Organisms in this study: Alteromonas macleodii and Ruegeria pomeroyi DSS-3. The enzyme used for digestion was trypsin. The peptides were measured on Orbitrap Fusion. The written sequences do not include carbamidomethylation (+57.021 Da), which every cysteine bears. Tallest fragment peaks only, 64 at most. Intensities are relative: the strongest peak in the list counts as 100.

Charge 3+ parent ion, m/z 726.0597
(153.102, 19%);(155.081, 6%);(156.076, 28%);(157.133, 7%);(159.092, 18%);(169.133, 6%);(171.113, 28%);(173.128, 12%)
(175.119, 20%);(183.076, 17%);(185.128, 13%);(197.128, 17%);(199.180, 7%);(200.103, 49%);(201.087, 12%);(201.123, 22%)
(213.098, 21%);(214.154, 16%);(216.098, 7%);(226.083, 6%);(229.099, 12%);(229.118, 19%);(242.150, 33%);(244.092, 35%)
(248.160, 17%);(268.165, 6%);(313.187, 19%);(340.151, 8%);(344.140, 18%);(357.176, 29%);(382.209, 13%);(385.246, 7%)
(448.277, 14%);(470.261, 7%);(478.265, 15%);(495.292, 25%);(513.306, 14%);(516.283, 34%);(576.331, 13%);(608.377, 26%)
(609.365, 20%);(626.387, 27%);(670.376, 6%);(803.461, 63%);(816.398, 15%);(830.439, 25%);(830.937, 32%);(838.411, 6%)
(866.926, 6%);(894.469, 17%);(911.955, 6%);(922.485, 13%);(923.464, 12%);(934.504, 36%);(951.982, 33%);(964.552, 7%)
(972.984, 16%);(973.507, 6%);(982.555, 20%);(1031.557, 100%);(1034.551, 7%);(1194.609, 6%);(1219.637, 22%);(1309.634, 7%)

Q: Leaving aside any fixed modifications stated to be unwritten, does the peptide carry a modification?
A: No, none to report.

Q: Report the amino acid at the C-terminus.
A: K, that is, lysine.

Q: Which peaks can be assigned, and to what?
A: 248.160 (y2) | 448.277 (y4) | 576.331 (y5) | 803.461 (y8) | 934.504 (y9) | 1031.557 (y10) | 516.283 (y10^2+) | 1194.609 (y11) | 1309.634 (y12) | 242.150 (b2) | 313.187 (b3) | 513.306 (b5) | 626.387 (b6) | 982.555 (b9) | 382.209 (b4-18) | 495.292 (b5-18) | 608.377 (b6-18) | 609.365 (b6-17) | 964.552 (b9-18) | 214.154 (a2) | 157.133 (internal LA-28) | 171.113 (internal GL) | 173.128 (internal SI-28) | 185.128 (internal LA) | 201.123 (internal SI) | 216.098 (internal QS) | 229.099 (internal PM) | 244.092 (internal QD) | 357.176 (internal LQD) | 385.246 (internal LASI) | 470.261 (internal LLQD)

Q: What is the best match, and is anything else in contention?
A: {"QLASILLQDYPMGGLQSITK": "very high"}

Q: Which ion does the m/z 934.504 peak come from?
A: The annotation at m/z 934.504 is y9, which stands for the last 9 residues (MGGLQSITK), charge 1+.

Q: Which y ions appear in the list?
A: y2, y4, y5, y8, y9, y10, y11 and y12.